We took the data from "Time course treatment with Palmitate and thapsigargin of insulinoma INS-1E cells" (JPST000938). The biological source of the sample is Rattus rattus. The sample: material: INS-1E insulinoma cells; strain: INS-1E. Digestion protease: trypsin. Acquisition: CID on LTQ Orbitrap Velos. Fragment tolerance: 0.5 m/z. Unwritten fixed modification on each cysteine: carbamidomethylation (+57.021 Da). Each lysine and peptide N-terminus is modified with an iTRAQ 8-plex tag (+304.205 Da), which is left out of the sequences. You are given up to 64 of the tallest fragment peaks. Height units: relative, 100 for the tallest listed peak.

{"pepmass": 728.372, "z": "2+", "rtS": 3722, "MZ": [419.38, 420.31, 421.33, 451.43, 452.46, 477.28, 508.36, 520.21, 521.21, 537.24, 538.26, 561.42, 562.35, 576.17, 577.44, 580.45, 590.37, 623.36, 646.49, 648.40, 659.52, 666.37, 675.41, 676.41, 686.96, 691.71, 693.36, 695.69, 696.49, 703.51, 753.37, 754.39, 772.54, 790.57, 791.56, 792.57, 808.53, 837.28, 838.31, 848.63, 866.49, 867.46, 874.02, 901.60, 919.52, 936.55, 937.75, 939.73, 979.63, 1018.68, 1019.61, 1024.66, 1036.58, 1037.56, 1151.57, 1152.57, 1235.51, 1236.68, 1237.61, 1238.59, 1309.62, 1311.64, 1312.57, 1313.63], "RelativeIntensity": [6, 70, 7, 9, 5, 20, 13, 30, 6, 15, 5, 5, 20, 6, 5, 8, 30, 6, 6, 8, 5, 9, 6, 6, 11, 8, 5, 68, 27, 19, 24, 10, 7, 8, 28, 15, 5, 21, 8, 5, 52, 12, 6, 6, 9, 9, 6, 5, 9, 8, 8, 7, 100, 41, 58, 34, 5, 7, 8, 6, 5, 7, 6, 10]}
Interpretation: DGILSEW[Dioxidation]SGR (high)
Molecular formula: C55[13C]7H98N17[15N]O22; Calculated monoisotopic mass: 1454.7308 Da; Matched intensity: 53%; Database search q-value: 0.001; Neutral mass: 1454.729 Da; Residues whose order the peaks leave open: W7-R10
Assignments: {"537.24": "y4", "666.37": "y5", "753.37": "y6", "866.49": "y7", "979.63": "y8", "1036.58": "y9", "420.31": "b1", "477.28": "b2", "590.37": "b3", "703.51": "b4", "790.57": "b5", "919.52": "b6", "520.21": "y4-17", "648.40": "y5-18", "1019.61": "y9-17", "772.54": "b5-18", "901.60": "b6-18", "562.35": "a3", "675.41": "a4", "421.33": "b1 13C", "521.21": "y4-17 13C", "538.26": "y4 13C", "754.39": "y6 13C", "867.46": "y7 13C", "1037.56": "y9 13C"}